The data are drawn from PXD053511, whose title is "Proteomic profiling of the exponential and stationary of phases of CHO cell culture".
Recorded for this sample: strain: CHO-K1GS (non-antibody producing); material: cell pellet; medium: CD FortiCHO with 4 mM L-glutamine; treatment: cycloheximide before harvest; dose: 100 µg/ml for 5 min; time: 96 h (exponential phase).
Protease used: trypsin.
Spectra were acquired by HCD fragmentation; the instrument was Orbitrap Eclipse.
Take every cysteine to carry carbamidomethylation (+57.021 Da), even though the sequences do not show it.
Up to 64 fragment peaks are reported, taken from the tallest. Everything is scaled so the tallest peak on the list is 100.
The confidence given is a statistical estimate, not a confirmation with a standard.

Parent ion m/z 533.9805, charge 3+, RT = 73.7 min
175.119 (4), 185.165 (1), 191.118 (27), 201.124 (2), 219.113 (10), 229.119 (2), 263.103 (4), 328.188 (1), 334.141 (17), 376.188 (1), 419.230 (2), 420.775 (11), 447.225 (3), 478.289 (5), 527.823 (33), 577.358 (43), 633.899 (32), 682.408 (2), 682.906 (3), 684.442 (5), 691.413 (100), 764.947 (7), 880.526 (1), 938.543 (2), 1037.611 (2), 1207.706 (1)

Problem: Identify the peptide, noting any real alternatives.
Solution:
* AFDLVVDRPVTLVR | secure, 99%

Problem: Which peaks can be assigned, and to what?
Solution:
| m/z | ion |
|---|---|
| 175.119 | y1 |
| 191.118 | a2 |
| 201.124 | int VT |
| 219.113 | b2 |
| 229.119 | int DL |
| 263.103 | int FD |
| 328.188 | int DLV |
| 334.141 | b3 |
| 376.188 | int FDL |
| 419.230 | a4 |
| 420.775 | y7^2 |
| 447.225 | b4 |
| 478.289 | y8^2 |
| 527.823 | y9^2 |
| 577.358 | y10^2 |
| 633.899 | y11^2 |
| 682.408 | y12-18^2 |
| 682.906 | y12-17^2 |
| 684.442 | y6 |
| 691.413 | y12^2 |
| 764.947 | y13^2 |
| 938.543 | y8-17 |
| 1037.611 | y9-17 |

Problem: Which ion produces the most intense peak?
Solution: Peak at m/z 691.413, assigned y12^2: the last 12 residues (DLVVDRPVTLVR), charge 2+.

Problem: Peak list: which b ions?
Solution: b2, b3 and b4.

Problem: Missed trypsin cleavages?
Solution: None.